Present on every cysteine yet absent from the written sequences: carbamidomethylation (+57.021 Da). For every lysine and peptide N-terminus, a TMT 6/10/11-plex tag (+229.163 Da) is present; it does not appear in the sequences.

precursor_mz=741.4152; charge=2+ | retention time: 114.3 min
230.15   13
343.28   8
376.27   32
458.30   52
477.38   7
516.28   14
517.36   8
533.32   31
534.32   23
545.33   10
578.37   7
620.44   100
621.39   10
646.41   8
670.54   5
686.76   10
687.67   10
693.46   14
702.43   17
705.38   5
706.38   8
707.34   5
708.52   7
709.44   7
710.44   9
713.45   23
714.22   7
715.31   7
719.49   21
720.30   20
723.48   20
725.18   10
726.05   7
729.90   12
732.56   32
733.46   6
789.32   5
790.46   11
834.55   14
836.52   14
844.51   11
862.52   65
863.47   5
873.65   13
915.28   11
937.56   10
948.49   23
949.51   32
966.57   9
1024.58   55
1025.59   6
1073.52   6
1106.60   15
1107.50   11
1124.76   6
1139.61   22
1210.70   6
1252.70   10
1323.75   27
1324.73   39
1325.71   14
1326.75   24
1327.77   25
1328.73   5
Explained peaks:
343.28	b1
376.27	y1
458.30	b2
545.33	b3
620.44	y3
621.39	y3 isotope
646.41	b4
705.38	a5
715.31	b5-H2O
732.56	p-H2O++
733.46	b5
836.52	y5
844.51	b6-H2O
862.52	b6
863.47	b6 isotope
937.56	y6
1024.58	y7
1025.59	y7 isotope
1106.60	b8
1107.50	b8 isotope
1139.61	y8
Peptide matches:
  LDSTSEPFK (0.99)
Modified residues: only the fixed ones
Elemental formula: C61[13C]8H110N12[15N]2O21
Error: -1.4 ppm
Explained intensity: 45%
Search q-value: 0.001
Source protein: TSC22 domain family protein 1 (Tsc22d1, P62500)
Stretches of unproven order: P7-F8

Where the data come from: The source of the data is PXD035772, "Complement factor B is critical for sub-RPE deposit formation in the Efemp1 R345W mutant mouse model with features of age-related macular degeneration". The sample is from Mus musculus. The study tests whether alternative complement pathway factor B (Cfb) is needed for sub-RPE deposit formation in Efemp1 R345W knock-in mice, a model with features of age-related macular degeneration. Eye proteomes from aged mice of different genotypes were compared by TMT11 multiplexed quantitative proteomics. All runs are fractions of one pooled labelled sample. The proteins were cleaved with trypsin. Fragmentation: CID; instrument: Orbitrap Fusion Lumos. Fragment m/z values are accurate only to about 0.5.